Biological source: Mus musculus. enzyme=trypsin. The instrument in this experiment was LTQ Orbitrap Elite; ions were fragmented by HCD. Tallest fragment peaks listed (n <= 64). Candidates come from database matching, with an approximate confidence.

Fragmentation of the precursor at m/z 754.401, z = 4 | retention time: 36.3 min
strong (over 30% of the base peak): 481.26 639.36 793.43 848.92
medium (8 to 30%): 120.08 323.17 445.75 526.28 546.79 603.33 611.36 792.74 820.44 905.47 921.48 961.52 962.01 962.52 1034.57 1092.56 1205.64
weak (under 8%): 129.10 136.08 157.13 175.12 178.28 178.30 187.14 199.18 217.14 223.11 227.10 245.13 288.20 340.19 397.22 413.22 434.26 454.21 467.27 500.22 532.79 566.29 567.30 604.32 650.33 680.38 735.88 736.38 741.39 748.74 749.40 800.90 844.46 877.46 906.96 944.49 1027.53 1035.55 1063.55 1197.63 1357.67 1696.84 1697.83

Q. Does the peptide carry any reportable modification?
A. Yes, as follows: carbamidomethylation on C18.

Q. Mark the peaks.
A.
- 136.08: immonium Y
- 175.12: y1
- 217.14: ML-CO internal
- 227.10: PE internal
- 245.13: ML internal
- 323.17: PGPA internal
- 340.19: IPE internal
- 397.22: b9^2
- 413.22: PAML internal
- 434.26: y3
- 445.75: b10^2
- 454.21: PGPAM internal
- 481.26: b11^2
- 500.22: PELC(cam) internal
- 526.28: b6
- 546.79: b12^2
- 566.29: y14^3
- 567.30: PGPAML internal
- 603.33: b13^2
- 611.36: a7
- 639.36: b7
- 650.33: y5
- 735.88: y12^2
- 736.38: y12^2 13C
- 741.39: y19^3
- 792.74: y21^3
- 793.43: b9
- 820.44: y7
- 848.92: y14^2
- 905.47: y15^2
- 921.48: y8
- 944.49: b11-NH3
- 961.52: b11
- 962.01: y16^2
- 962.52: y16^2 13C
- 1027.53: y17^2
- 1034.57: y9
- 1092.56: b12
- 1197.63: y10
- 1205.64: b13
- 1357.67: y11
- 1696.84: y14
- 1697.83: y14 13C

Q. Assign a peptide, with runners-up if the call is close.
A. RGPGGTLPGPAMLIPELC(cam)YLTGLTDKMR
Conf.: 90%

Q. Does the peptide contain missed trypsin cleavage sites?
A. Missed after R1 and K26; count 2.

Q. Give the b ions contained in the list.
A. b6, b7, b9, b10, b11, b12 and b13.

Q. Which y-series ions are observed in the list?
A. y1, y3, y5, y7, y8, y9, y10, y11, y12, y14, y15, y16, y17, y19 and y21.

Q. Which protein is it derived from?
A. Piwi-like protein 1 (Piwil1, Q9JMB7), residues 371 to 398.